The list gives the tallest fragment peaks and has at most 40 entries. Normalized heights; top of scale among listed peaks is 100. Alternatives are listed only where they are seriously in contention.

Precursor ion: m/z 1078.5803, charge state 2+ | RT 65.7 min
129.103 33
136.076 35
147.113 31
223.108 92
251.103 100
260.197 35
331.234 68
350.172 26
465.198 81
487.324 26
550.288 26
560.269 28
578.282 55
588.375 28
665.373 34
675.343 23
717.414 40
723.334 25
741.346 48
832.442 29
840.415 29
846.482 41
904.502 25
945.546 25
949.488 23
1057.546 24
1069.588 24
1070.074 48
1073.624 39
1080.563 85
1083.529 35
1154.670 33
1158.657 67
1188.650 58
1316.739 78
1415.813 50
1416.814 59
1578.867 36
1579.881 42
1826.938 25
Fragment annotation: 251.10 b2; 223.11 a2; 465.20 b4; 1316.74 y12; 331.23 y3; 1416.81 y13 M+1; 1188.65 y11; 578.28 b5; 1415.81 y13; 741.35 b6; 1070.07 precursor-NH3++; 1579.88 y14 M+1; 846.48 y15++; 717.41 y7; 1073.62 y10; 1578.87 y14; 260.20 y2; 136.08 Imm-Y; 1083.53 b9; 129.10 y1-H2O; 147.11 y1; 832.44 y8; 840.42 b7; 560.27 b5-H2O; 588.38 y6; 487.32 y5; 550.29 a5; 350.17 b3; 723.33 b6-H2O
Peptide call: SYVDLYVKDKLDETGVALK (very high, 99%)
Molecular formula: C98H158N22O32; Monoisotopic mass: 2155.1413 Da; Precursor error: +2.2 ppm; Intensity explained: 77%; Backbone bonds with an ion: 15 of 18; Species: Homo sapiens; Measured neutral mass: 2155.146 Da

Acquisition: Sample origin: Homo sapiens. Proteins were cut into peptides with trypsin. Ion dissociation was performed by HCD.